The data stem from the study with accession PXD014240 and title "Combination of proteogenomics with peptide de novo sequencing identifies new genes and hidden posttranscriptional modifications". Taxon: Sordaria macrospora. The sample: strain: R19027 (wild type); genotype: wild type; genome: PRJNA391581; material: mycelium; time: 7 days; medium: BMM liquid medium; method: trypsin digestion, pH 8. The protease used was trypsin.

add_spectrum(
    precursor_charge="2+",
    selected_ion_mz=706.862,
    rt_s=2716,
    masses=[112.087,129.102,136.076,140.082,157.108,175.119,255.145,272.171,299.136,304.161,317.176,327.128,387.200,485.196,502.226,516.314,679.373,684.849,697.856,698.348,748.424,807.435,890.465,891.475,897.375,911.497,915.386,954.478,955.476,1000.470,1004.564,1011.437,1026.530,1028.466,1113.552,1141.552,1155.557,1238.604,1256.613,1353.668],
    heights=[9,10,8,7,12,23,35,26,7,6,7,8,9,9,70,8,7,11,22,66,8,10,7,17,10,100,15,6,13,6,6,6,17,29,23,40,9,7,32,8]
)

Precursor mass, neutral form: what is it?
Subtract 1.00728 from the m/z and multiply the result by 2: 1411.709 Da.

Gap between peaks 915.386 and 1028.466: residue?
Gap: 113.080 | Match: leucine or isoleucine (L/I) | Residue mass: 113.084

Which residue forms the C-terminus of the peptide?
Arginine [R].

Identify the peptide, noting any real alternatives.
RTEDYYSLIPR (0.99)

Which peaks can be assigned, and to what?
112.087 imm(R-NH3)
136.076 imm(Y)
157.108 y1-H2O
175.119 y1
255.145 y2-NH3
272.171 y2
387.200 b3
485.196 b4-NH3
502.226 b4
697.856 precursor-H2O++
698.348 precursor-NH3++
897.375 b7-H2O
911.497 y7
915.386 b7
1000.470 a8
1011.437 b8-NH3
1026.530 y8
1028.466 b8
1113.552 a9
1141.552 b9
1155.557 y9
1238.604 b10
1256.613 y10

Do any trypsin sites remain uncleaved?
Yes, 1: after R1.

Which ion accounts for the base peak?
At m/z 911.497: y7, corresponding to the last 7 residues (YYSLIPR), charge 1+.

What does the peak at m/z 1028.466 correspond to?
You are looking at b8 at m/z 1028.466, which corresponds to the first 8 residues (RTEDYYSL), charge 1+.

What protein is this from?
Peptidase M20 dimerisation domain-containing protein (SMACR_03339, A0A8S8ZIS1), residues 364 to 374.